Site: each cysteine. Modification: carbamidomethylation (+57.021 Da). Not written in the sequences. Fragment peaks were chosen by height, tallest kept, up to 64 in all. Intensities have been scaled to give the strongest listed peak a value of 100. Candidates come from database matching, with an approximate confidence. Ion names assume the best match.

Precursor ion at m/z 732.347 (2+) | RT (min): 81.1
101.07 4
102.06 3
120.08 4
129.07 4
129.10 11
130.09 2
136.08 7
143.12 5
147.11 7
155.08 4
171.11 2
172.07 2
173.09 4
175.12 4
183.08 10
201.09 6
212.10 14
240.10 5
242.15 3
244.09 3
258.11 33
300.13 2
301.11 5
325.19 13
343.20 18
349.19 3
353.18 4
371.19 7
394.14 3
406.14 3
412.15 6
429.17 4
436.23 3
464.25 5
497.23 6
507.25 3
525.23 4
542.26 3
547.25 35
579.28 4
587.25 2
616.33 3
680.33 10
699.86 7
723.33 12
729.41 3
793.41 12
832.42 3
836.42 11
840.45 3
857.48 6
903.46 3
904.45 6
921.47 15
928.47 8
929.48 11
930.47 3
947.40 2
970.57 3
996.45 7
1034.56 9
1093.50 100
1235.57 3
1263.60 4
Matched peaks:
  1093.50 y10+
  547.25 y10++
  258.11 b3+
  343.20 a4+
  723.33 y7+
  129.10 y1-H2O+
  836.42 y8+
  183.08 b2-H2O+
  371.19 b4+
  996.45 y9+
  147.11 y1+
  201.09 b2+
  143.12 internal GL-CO
  240.10 b3-H2O+
  173.09 a2+
  1263.60 y12+
  353.18 b4-H2O+
  436.23 y4+
  349.19 y3+
  102.06 a1+
  242.15 internal AGL
  130.09 y1-NH3+
  587.25 internal PCLSE
  171.11 internal GL
Peptide: EAGLPCLSEASMAK - confident
Bonds covered: 9 of 13 | Residues the ladder does not order: E1-A2, S8-A10, M12-A13
Likely also present: GAGNEIQLTDGM[+15.9949]LK [z=2] - b2+ 129.07, b4+ 300.13, b5+ 429.17, y4+ 464.25, b6+ 542.26, y5+ 579.28, y6+ 680.33, y7+ 793.41, y8+ 921.47, y9+ 1034.56

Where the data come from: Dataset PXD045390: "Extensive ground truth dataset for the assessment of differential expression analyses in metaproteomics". Cleaved with trypsin. Data were collected with HCD fragmentation on Orbitrap Exploris 480.